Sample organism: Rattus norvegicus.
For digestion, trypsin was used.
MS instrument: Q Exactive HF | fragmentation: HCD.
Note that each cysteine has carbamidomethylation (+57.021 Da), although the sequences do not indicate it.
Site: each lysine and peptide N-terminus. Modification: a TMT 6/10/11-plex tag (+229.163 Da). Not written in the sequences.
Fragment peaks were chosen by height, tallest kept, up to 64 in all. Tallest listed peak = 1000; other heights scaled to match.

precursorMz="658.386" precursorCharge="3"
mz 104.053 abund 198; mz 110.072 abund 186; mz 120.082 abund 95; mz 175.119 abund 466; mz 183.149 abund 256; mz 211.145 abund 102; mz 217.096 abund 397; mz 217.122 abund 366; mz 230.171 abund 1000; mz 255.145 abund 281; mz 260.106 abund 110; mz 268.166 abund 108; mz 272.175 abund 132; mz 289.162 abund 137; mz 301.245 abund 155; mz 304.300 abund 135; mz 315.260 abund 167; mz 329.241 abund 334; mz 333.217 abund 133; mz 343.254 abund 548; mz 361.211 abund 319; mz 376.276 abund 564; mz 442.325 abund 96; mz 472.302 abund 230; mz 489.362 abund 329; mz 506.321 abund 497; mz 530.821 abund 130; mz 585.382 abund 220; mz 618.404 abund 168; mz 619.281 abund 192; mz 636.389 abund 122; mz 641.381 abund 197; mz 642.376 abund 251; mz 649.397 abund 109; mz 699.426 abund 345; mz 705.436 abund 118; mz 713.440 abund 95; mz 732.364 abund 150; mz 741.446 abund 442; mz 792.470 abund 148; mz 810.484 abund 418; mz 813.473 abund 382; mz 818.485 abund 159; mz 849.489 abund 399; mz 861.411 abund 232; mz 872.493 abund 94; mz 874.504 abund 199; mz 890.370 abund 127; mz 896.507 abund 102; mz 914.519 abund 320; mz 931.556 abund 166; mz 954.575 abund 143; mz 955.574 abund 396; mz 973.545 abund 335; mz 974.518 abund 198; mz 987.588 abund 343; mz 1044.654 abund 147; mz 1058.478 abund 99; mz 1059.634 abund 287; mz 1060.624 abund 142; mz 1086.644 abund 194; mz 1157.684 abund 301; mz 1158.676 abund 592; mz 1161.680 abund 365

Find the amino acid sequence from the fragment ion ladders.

The 3+ precursor at m/z 658.386 corresponds to a neutral mass of 1972.136 Da.

y series (read from the C-terminus; start 19.018, water plus a proton):
y1 376.276: +357.258 = K(+229.16)
y2 489.362: +113.086 = L/I
y3 618.404: +129.042 = E
y4 705.436: +87.032 = S
y5 792.470: +87.034 = S
y6 849.489: +57.019 = G
y8 1059.634: +210.145 = possibly L/I + P
From the end of the y ladder to the whole peptide (MH+): 913.51 = an unread stretch

b ions: N-terminus first, starting mass one proton (1.007):
b2 472.302: +471.295 = possibly E + L/I, after taking off the terminal +229.16
b3 585.382: +113.080 = L/I
b4 699.426: +114.044 = N
b5 813.473: +114.047 = N
b6 914.519: +101.046 = T

So far the sequence reads <gap 471.295>LNNT<gap 210.145>GSSELK, with masses in place of the unread parts. L is written for L/I.

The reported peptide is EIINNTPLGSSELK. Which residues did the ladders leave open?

The gap of 471.295 is [+229.1629]-EI, calculated 471.290.
The gap of 210.145 is PL, calculated 210.137.
Its calculated mass is 1972.125 Da, and the precursor gives 1972.136.

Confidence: 98%
Fragment annotation:
y1	376.28
y2	489.36
y3	618.40
y4	705.44
y5	792.47
y6	849.49
y8	1059.63
b2	472.30
b3	585.38
b4	699.43
b5	813.47
b6	914.52
b6-H2O	896.51
int. PLG	268.17
whole tag	230.17
Apparently also in the isolation window: VLSSTTLLPR, charge 2, m/z 658.41; its peaks: y1 175.12, y2 272.18, b2 442.33, b6 818.49, y8 874.50, y9 987.59, b8 1044.65